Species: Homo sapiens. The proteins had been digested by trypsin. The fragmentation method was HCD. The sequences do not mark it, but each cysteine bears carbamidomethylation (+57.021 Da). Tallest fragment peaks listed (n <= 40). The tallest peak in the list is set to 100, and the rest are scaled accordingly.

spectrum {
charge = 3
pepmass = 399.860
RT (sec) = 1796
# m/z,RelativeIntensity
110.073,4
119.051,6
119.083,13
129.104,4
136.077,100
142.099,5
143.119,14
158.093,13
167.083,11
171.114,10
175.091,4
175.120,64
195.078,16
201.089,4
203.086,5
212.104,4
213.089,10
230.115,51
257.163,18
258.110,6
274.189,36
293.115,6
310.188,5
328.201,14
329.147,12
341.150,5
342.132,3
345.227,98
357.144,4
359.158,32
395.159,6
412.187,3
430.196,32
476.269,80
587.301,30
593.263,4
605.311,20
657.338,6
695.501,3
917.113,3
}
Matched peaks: 136.077 is immonium Y | 143.119 is int(AV-CO) | 158.093 is y1-NH3 | 171.114 is int(AV) | 175.091 is int(MA-CO) | 175.120 is y1 | 201.089 is int(EA) | 203.086 is int(MA) | 212.104 is b2-H2O | 213.089 is b2-NH3 | 230.115 is b2 | 257.163 is y2-NH3 | 258.110 is int(QE) | 274.189 is y2 | 293.115 is int(YE) | 328.201 is y3-NH3 | 329.147 is int(QEA) | 341.150 is b3-H2O | 342.132 is b3-NH3 | 345.227 is y3 | 359.158 is b3 | 412.187 is b4-H2O | 430.196 is b4 | 476.269 is y4 | 587.301 is y5-H2O | 593.263 is b5 | 605.311 is y5
Proposed sequence: TQEAYEMAVR (prob. 99%)
Modifications: none
Formula: C50H80N14O18S
Taxon: Homo sapiens
Neutral mass: 1196.558 Da